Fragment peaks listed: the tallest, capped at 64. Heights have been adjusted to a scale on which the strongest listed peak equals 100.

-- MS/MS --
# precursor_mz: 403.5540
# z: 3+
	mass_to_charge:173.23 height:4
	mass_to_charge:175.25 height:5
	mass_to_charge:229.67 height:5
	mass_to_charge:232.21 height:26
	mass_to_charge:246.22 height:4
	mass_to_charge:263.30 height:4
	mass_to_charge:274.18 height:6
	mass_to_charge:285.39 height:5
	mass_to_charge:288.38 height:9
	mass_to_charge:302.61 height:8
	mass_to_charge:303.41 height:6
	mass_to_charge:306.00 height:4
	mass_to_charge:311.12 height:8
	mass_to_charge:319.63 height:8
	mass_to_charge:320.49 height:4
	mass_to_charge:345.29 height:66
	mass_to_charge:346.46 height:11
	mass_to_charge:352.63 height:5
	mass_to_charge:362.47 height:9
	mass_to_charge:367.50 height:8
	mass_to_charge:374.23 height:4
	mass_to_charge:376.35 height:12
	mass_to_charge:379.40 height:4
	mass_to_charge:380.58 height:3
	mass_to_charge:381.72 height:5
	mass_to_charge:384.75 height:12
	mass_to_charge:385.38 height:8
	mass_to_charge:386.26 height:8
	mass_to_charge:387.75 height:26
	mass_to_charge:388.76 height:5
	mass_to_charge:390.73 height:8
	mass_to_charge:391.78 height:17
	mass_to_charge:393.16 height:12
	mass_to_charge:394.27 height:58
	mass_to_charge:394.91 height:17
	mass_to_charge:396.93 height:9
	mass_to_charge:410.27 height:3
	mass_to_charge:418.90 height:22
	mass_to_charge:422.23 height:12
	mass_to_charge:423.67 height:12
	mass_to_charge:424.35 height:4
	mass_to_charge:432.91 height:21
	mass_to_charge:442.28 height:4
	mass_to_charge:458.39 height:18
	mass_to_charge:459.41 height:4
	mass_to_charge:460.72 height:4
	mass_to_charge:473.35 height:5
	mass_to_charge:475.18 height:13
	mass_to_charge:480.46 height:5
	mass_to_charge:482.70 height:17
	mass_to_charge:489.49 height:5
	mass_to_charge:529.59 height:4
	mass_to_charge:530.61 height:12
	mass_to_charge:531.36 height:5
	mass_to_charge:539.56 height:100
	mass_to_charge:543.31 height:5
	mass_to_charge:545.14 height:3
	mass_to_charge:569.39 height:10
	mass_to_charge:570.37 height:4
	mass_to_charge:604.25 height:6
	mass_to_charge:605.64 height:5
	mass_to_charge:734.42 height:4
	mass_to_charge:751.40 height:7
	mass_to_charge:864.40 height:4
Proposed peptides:
  MNKTEFLIGR - 99%
Modified residues: none | Molecular formula: C53H89N15O15S | Monoisotopic mass: 1207.6383 Da | Precursor error: +1.5 ppm | Share of listed intensity explained: 43% | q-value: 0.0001 | Neutral mass: 1207.640 Da
Fragment assignments:
175.25  y1
232.21  y2
246.22  b2
345.29  y3
374.23  b3
376.35  b6^2+
432.91  b7^2+
458.39  y4
459.41  y4 M+1
475.18  b4
482.70  y8^2+
489.49  b8^2+
539.56  y9^2+
604.25  b5
751.40  b6
864.40  b7

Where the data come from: The study covers Bathymodiolus thermophilus and Bathymodiolus azoricus. Sample details: material: gill tissue. The proteins had been digested by trypsin. MS2 resolution: low (0.5 m/z tolerance).